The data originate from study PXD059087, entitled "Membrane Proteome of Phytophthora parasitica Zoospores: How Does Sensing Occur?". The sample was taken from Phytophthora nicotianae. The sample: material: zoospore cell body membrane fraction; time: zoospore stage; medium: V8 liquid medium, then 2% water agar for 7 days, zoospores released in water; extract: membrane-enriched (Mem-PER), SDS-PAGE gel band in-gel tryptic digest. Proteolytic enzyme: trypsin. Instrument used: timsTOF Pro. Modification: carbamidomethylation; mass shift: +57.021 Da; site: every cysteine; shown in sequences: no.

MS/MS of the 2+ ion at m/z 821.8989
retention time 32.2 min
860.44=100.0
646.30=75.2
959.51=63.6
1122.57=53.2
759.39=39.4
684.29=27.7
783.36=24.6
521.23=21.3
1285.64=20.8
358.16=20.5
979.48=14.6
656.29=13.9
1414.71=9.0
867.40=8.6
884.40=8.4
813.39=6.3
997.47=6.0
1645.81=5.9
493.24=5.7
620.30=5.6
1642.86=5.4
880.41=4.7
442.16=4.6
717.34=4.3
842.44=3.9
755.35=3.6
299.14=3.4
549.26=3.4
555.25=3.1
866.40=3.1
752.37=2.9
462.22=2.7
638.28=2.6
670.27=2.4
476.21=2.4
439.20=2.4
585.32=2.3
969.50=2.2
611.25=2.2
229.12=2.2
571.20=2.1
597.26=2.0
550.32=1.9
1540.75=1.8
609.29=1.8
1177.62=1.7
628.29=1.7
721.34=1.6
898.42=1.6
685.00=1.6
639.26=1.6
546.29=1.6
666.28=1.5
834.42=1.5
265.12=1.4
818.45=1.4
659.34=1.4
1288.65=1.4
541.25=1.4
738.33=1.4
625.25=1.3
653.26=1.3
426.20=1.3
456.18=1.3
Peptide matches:
* DLEYYVTLPSGEEK | 0.99
PTMs: none | Error: +3.6 ppm | Bond coverage: 9 of 13 | Neutral mass: 1641.783 Da | Order not shown by the fragments: D1-L2, G11-K14
Explained peaks: b2 (229.12), b3 (358.16), int. YYV (426.20), int. EYY (456.18), y4 (462.22), b4 (521.23), y5 (549.26), int. EYYV (555.25), y6-H2O (628.29), y6 (646.30), b5-H2O (666.28), b5 (684.29), y7 (759.39), b6 (783.36), p-NH3++ (813.39), y8-H2O (842.44), y8 (860.44), b7-H2O (866.40), b7 (884.40), y9 (959.51), b8-H2O (979.48), y10 (1122.57), y11 (1285.64)